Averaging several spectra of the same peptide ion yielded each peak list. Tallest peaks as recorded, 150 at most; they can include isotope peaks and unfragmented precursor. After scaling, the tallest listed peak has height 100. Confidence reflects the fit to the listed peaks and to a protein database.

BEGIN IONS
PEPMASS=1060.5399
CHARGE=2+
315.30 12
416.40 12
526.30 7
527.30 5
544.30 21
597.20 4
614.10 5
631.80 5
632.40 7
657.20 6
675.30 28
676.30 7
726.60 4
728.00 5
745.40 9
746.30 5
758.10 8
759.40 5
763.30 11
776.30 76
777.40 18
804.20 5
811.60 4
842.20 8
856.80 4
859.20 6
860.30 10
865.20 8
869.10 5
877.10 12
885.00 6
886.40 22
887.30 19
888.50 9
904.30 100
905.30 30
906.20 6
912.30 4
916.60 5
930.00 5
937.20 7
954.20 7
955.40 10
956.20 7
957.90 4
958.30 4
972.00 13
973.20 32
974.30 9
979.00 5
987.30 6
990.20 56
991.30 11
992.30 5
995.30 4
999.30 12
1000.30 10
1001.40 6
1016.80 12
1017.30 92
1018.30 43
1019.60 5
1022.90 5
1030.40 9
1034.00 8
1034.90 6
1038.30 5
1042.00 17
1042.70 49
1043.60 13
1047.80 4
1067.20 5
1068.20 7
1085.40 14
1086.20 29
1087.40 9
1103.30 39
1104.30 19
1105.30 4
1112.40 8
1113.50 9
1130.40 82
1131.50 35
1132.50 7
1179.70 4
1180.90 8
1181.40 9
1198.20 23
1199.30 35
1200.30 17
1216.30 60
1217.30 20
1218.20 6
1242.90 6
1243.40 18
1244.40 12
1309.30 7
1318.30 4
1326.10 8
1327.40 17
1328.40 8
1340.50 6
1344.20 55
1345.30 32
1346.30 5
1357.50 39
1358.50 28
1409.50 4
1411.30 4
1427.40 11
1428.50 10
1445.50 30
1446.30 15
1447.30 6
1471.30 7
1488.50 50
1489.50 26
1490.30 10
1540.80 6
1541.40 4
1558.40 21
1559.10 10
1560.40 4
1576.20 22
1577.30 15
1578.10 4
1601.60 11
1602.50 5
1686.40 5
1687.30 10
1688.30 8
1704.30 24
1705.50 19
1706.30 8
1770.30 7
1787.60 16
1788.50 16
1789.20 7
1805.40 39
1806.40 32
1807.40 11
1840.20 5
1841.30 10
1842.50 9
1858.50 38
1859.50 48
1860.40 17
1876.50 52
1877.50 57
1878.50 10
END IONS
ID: TSSDQIMNLLLQTMQTAPK (firm)
Mods: none | From protein: Importin subunit beta-1 (kap95, O13864) | Residues whose order the peaks leave open: T1-D4, Q15-T16, P18-K19
Assignments: 544.30 [y5]; 614.10 [b6-H2O]; 657.20 [y6-H2O]; 675.30 [y6]; 676.30 [y6 iso1]; 758.10 [y7-H2O]; 763.30 [b7]; 776.30 [y7]; 777.40 [y7 iso1]; 859.20 [b8-H2O]; 860.30 [b8-NH3]; 865.20 [y15²⁺]; 877.10 [b8]; 904.30 [y8]; 905.30 [y8 iso1]; 973.20 [b9-NH3]; 974.30 [b9-NH3 iso1]; 990.20 [b9]; 991.30 [b9 iso1]; 999.30 [y9-H2O]; 1000.30 [y9-H2O iso1]; 1017.30 [y9]; 1018.30 [y9 iso1]; 1085.40 [b10-H2O]; 1086.20 [b10-NH3]; 1103.30 [b10]; 1104.30 [b10 iso1]; 1112.40 [y10-H2O]; 1130.40 [y10]; 1131.50 [y10 iso1]; 1216.30 [b11]; 1217.30 [b11 iso1]; 1243.40 [y11]; 1244.40 [y11 iso1]; 1327.40 [b12-NH3]; 1328.40 [b12-NH3 iso1]; 1340.50 [y12-NH3]; 1344.20 [b12]; 1345.30 [b12 iso1]; 1357.50 [y12]; 1358.50 [y12 iso1]; 1427.40 [b13-H2O]; 1445.50 [b13]; 1446.30 [b13 iso1]; 1488.50 [y13]; 1489.50 [y13 iso1]; 1558.40 [b14-H2O]; 1601.60 [y14]; 1602.50 [y14 iso1]; 1787.60 [b16-H2O]; 1788.50 [b16-H2O iso1]; 1805.40 [b16]; 1806.40 [b16 iso1]; 1876.50 [b17]; 1877.50 [b17 iso1]

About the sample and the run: Sample organism: Schizosaccharomyces pombe. Fragmentation was done with CID. MS2 resolution: low (0.5 m/z tolerance).